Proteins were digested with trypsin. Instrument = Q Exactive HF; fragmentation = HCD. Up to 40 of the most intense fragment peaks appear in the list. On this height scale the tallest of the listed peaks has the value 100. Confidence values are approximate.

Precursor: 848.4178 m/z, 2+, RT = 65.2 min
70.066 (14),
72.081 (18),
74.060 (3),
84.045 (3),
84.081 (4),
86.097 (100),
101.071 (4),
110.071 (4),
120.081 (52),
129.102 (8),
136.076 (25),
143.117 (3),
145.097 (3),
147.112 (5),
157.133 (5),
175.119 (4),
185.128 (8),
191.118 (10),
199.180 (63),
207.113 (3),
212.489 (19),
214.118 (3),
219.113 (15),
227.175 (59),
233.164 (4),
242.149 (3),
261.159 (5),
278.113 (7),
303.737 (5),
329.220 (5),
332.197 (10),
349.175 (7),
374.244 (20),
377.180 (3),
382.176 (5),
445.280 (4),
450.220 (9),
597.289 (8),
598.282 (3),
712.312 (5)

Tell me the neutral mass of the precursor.
1694.821 Da, which is the difference m/z − 1.00728 multiplied by 2.

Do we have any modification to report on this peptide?
No, there is none to report.

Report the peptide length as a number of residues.
14 amino acid residues.

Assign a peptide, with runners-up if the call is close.
LLFAYNVYDFTSDK - 0.99

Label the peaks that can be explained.
y1+ = 147.11 | y3+ = 349.18 | y4+ = 450.22 | y5+ = 597.29 | y6+ = 712.31 | b2+ = 227.18 | b3+ = 374.24 | b4+ = 445.28 | y1-H2O+ = 129.10 | a2+ = 199.18 | int. FA-CO = 191.12 | int. NV = 214.12 | int. FA = 219.11 | int. LF-CO = 233.16 | int. LF = 261.16 | int. YN = 278.11 | int. LFA = 332.20 | int. YNV = 377.18 | int. FAY = 382.18 | imm V = 72.08 | imm T = 74.06 | imm K-NH3 = 84.08 | imm L/I = 86.10 | imm F = 120.08 | imm Y = 136.08

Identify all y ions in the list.
y1, y3, y4, y5 and y6.

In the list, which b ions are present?
b2, b3 and b4.

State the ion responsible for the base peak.
m/z 86.097 corresponds to imm L/I, i.e. the immonium ion of leucine or isoleucine.

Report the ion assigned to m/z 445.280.
Ion b4+ is the peak at m/z 445.280: the first 4 residues (LLFA), charge 1+.